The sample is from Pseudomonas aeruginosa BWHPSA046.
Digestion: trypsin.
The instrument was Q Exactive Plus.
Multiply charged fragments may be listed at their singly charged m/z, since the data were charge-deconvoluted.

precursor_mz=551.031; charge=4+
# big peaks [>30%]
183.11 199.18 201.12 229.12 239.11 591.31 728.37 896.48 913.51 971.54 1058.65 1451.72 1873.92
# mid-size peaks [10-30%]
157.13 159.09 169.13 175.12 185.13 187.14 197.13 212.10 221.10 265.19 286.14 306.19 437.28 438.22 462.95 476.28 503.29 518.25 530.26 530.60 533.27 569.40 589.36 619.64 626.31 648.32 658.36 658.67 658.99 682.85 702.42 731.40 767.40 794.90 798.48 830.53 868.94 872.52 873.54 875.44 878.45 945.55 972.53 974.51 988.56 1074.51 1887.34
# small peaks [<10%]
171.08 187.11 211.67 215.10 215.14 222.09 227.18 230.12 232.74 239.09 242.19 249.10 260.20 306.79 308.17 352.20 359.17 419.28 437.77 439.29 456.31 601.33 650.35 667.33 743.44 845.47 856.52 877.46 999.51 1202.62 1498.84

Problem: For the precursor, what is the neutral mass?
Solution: Take the m/z, subtract 1.00728, multiply what remains by 4, and you get 2200.095 Da.

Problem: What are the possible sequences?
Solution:
1) EVVDAVHSYGGLVFHDVTTR | 0.99

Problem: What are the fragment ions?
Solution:
mz,ion
175.12,y_1
476.28,y_4
591.31,y_5
728.37,y_6
875.44,y_7
438.22,y_7++
974.51,y_8
682.85,y_12++
1451.72,y_13
794.90,y_14++
530.26,y_14+++
1873.92,y_17
229.12,b_2
201.12,a_2
286.14,int(VDA)
308.17,int(AVH)

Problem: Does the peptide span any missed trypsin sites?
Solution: The peptide contains none.

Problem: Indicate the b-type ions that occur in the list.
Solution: b2.

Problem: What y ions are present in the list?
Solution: y1, y4, y5, y6, y7, y8, y12, y13, y14 and y17.

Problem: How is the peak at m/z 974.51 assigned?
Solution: Identity of m/z 974.51: y_8 - the last 8 residues (VFHDVTTR), charge 1+.